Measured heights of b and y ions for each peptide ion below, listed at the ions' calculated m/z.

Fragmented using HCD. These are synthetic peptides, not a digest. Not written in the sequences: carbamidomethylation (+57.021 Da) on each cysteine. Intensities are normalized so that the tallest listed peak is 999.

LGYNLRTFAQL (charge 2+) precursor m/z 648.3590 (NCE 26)
1036.557(999) b9
582.812(641) b10++
260.160(503) y2
965.520(399) b8
962.542(310) y8
735.415(276) y6
518.782(276) b9++
1182.627(255) y10
717.404(252) b6
1164.616(221) b10
171.113(204) b2
132.102(198) y1
448.219(192) b4
331.198(183) y3
848.499(157) y7
818.452(129) b7
334.176(118) b3
1125.605(106) y9
561.303(92) b5
483.264(90) b8++
563.306(59) y9++
591.817(45) y10++
579.314(36) y5
478.266(30) y4
409.730(16) b7++

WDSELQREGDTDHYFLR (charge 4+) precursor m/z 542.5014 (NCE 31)
660.973(999) y16+++
622.631(665) y15+++
598.335(642) y4
368.200(410) y5++
435.271(357) y3
476.238(267) y7++
550.606(223) y13+++
825.405(176) y13++
735.394(156) y5
593.620(148) y14+++
175.119(134) y1
768.863(112) y12++
512.911(82) y12+++
889.926(75) y14++
562.262(61) y9++
288.203(59) y2
425.714(55) y6++
850.421(50) y6
302.114(47) b2
759.331(47) b6
704.834(41) y11++
470.225(34) y11+++
626.783(33) y10++
951.468(28) y7
458.220(28) b7++
664.962(26) b16+++
933.442(26) y15++
627.268(24) b15+++
1044.474(23) b8
716.802(11) b12++
389.146(8) b3
299.671(6) y4++

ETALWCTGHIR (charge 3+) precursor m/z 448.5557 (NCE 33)
743.362(999) y6
583.331(897) y5
465.224(576) y7++
482.283(460) y4
372.185(448) y6++
929.441(303) y7
175.119(273) y1
288.203(166) y2
521.766(120) y8++
425.262(115) y3
292.169(59) y5++
557.285(55) y9++
231.098(53) b2
213.135(52) y3++
302.135(34) b3
241.645(31) y4++

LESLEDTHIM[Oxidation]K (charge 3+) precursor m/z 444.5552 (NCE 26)
545.266(999) y9++
243.134(522) b2
889.408(457) y7
609.787(260) y10++
760.366(247) y6
501.750(235) y8++
445.208(184) y7++
294.148(153) y2
323.173(133) y5++
645.339(130) y5
407.232(117) y3
544.291(96) y4
330.166(92) b3
147.113(82) y1
1002.492(41) y8
380.687(40) y6++
272.649(28) y4++
925.426(11) b8
1089.525(6) y9
687.320(6) b6
593.276(4) b10++
443.250(4) b4
463.217(3) b8++
572.293(2) b5

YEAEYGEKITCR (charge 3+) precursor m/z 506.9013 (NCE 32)
613.795(999) y10++
513.755(537) y8++
678.317(452) y11++
863.440(278) y7
436.197(220) y3
549.281(204) y4
293.113(198) b2
578.277(191) y9++
677.376(178) y5
432.224(151) y7++
1026.504(149) y8
806.419(67) y6
175.119(48) y1
364.150(44) b3
339.192(42) y5++
335.150(40) y2
403.713(15) y6++

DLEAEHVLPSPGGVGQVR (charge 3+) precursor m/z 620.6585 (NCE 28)
385.219(999) y8++
769.432(375) y8
907.452(364) b8
672.379(310) y7
459.267(236) y4
794.368(213) b7
615.357(158) y6
477.262(155) y10++
953.516(130) y10
1091.537(106) b10
229.118(105) b2
856.464(81) y9
816.429(79) y16++
695.299(75) b6
175.119(61) y1
558.336(43) y5
358.161(37) b3
502.756(36) b9++
428.735(35) y9++
751.907(23) y15++
546.272(21) b10++
397.688(21) b7++
454.230(21) b8++
716.389(15) y14++

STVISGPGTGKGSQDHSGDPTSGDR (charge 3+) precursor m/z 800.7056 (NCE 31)
800.415(999) b9
632.300(680) y6
1000.439(362) y21++
288.155(221) b3
956.923(199) y20++
928.412(180) y19++
175.119(131) y1
189.087(110) b2
1056.981(108) y22++
891.380(99) y9
1028.439(82) y10
804.348(58) y8
401.239(55) b4
1415.578(46) y14
772.340(41) y15++
879.885(38) y18++
884.908(36) b19++
514.723(32) y10++
851.375(28) y17++
708.293(27) y14++
488.271(24) b5
434.199(23) y4
1143.466(20) y11
747.327(19) y7
1106.515(17) y23++
1271.525(16) y12
1042.553(16) b12
347.167(15) y3
1358.557(12) y13
798.884(11) b17++
268.127(11) y5++
1600.695(10) y16
1113.499(10) b24++
535.247(9) y5
679.782(8) y13++
1372.670(7) b15
290.146(7) y2
1129.585(7) b13

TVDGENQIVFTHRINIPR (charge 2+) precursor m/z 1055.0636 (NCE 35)
897.492(999) y15++
272.172(199) y2
804.460(179) y13++
175.119(85) y1
612.383(81) y5
499.299(58) y4
862.939(58) b15++
744.316(54) b7
955.006(54) y16++
385.256(50) y3
747.439(45) y12++
201.123(37) b2
1252.727(36) y10
683.409(33) y11++
919.481(30) b16++
577.333(30) y9++
1153.659(29) y9
616.257(27) b6
1006.590(25) y8
626.867(21) y10++
316.150(19) b3
857.400(18) b8
502.214(16) b5
373.172(16) b4
768.484(15) y6
1004.540(14) y17++
1497.745(13) b13
1365.811(12) y11
956.468(12) b9
1724.871(9) b15
868.981(9) y14++

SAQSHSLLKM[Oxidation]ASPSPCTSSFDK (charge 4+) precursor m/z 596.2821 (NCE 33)
471.205(999) y8++
684.320(893) y6
941.403(847) y8
147.113(766) y1
629.316(650) b12++
844.351(556) y7
721.359(524) b14++
824.426(503) b8
583.272(415) y5
159.076(368) b2
711.342(291) b7
511.226(263) b5
496.240(242) y4
262.140(237) y2
677.843(214) b13++
409.208(209) y3
585.800(192) b11++
598.258(157) b6
452.231(149) b13+++
419.880(110) b12+++

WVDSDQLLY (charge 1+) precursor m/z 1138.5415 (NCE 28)
844.384(999) b7
731.299(578) b6
957.468(456) b8
603.241(345) b5
286.155(181) b2
401.182(157) b3
488.214(94) b4
536.308(74) y4
295.165(49) y2
853.394(29) y7
408.249(20) y3
182.081(19) y1
738.367(14) y6